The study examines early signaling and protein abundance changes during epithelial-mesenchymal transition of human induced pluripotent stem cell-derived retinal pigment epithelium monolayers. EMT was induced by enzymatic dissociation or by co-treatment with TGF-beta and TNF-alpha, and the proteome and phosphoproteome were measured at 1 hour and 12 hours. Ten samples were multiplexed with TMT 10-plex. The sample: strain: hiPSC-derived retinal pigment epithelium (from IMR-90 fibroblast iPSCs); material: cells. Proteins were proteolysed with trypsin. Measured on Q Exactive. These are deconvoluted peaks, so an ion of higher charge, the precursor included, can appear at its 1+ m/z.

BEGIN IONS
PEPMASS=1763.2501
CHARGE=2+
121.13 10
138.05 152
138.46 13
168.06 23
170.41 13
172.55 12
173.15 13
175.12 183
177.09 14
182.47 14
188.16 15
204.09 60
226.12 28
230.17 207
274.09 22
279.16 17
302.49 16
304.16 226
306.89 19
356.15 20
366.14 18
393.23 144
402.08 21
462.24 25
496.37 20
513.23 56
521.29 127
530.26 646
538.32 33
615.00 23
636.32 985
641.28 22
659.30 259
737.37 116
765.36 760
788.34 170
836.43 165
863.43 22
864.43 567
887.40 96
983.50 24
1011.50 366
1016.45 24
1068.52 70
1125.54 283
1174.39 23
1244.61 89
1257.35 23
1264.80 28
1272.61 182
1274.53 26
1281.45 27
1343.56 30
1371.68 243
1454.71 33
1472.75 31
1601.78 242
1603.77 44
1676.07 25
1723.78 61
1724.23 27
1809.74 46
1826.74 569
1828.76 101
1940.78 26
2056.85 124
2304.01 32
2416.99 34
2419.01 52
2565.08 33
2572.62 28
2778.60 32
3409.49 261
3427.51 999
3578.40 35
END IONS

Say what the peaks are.
175.12 [y1], 226.12 [int PQ], 230.17 [intact tag], 304.16 [y2], 356.15 [int EEP], 393.23 [b1], 513.23 [y4-NH3], 521.29 [b2], 530.26 [y4], 636.32 [b3], 659.30 [y5], 737.37 [a4], 765.36 [b4], 788.34 [y6], 836.43 [a5], 864.43 [b5], 887.40 [y7], 983.50 [a6], 1011.50 [b6], 1016.45 [y8], 1068.52 [b7], 1125.54 [b8], 1244.61 [a9], 1272.61 [b9], 1274.53 [y10], 1343.56 [y11-H3PO4], 1371.68 [b10], 1454.71 [b11-H2O], 1601.78 [b12], 1826.74 [y15-H3PO4], 2056.85 [y17-H3PO4]

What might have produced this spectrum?
1. [TMT6plex]-YQDEVFGGFVTEPQEES[Phospho]EEEVEEPEER (almost certain)

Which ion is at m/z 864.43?
m/z 864.43 is assigned as b5, that is, the first 5 residues (YQDEV), charge 1+.